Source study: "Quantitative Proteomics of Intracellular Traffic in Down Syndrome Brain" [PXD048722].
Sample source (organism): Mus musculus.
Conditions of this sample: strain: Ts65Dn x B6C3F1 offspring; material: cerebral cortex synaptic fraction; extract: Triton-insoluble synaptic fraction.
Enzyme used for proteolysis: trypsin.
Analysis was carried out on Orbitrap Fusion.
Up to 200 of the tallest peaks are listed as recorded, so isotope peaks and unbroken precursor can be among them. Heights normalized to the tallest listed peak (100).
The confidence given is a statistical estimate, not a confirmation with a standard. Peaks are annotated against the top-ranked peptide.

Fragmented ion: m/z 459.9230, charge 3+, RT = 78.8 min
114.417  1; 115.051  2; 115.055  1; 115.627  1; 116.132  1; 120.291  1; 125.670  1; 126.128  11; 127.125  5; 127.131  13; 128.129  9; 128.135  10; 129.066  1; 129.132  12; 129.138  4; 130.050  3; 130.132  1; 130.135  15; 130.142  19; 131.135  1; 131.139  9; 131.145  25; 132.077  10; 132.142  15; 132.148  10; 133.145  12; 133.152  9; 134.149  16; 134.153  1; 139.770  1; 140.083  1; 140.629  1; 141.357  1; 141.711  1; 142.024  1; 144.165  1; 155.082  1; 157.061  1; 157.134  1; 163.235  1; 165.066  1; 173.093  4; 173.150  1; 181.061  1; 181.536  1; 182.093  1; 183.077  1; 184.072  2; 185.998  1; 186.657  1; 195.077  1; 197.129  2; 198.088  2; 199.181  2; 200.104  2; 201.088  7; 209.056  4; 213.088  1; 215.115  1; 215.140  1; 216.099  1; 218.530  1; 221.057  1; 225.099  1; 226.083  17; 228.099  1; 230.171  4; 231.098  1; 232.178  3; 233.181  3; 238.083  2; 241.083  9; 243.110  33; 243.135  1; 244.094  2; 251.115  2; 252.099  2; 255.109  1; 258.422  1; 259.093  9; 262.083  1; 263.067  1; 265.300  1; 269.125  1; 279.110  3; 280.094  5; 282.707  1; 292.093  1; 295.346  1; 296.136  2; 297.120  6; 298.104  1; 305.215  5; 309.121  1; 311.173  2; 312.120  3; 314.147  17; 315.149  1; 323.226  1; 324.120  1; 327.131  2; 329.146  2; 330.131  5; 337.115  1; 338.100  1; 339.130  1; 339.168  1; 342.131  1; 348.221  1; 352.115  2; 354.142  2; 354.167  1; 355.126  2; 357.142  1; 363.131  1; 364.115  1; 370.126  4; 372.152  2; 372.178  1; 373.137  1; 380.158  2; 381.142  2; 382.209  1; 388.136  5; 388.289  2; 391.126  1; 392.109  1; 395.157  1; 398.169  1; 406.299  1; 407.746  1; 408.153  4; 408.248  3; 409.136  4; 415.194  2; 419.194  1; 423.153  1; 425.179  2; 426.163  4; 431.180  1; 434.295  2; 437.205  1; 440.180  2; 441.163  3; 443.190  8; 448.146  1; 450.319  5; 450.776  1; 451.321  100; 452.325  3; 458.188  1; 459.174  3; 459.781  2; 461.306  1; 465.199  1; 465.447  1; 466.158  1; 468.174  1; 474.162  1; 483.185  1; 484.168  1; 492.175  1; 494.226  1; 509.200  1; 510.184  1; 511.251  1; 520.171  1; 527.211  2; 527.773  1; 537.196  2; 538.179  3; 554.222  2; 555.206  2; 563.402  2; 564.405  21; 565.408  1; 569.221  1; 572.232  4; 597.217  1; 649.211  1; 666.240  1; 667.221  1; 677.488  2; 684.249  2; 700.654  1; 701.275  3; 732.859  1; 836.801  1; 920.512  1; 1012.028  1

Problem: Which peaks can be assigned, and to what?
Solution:
451.321	y1
564.405	y2
282.707	y2++
677.488	y3
243.110	b2
314.147	b3
443.190	b4
572.232	b5
701.275	b6
434.295	y1-NH3
225.099	b2-H2O
226.083	b2-NH3
296.136	b3-H2O
297.120	b3-NH3
425.179	b4-H2O
426.163	b4-NH3
554.222	b5-H2O
555.206	b5-NH3
684.249	b6-NH3
215.115	a2
415.194	a4
173.093	int AE-CO
183.077	int AE-H2O
200.104	int QA
201.088	int AE
215.140	int EL-CO
231.098	int EE-CO
241.083	int EE-H2O
243.135	int EL
259.093	int EE
312.120	int AEE-H2O
329.146	int QAE
330.131	int AEE
354.167	int EEL-H2O
370.126	int EEE-H2O
372.178	int EEL
388.136	int EEE
458.188	int QAEE
459.174	int AEEE
305.215	tag ion
126.128	reporter ion
127.125	reporter ion
127.131	reporter ion
128.129	reporter ion
128.135	reporter ion
129.132	reporter ion
129.138	reporter ion
130.132	reporter ion
130.135	reporter ion
130.142	reporter ion
131.135	reporter ion
131.139	reporter ion
131.145	reporter ion
132.142	reporter ion
132.148	reporter ion
133.145	reporter ion
133.152	reporter ion
134.149	reporter ion
134.153	reporter ion
315.149	b3 13C
452.325	y1 13C
565.408	y2 13C

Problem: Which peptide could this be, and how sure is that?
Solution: NQAEEELIK(+304.21)
Match probability: 99%

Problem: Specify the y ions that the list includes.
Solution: y1, y2 and y3.

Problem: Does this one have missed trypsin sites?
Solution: Zero.

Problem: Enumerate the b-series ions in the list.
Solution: b2, b3, b4, b5 and b6.

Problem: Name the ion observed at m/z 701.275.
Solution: Assignment for m/z 701.275: b6, i.e. the first 6 residues (NQAEEE), charge 1+.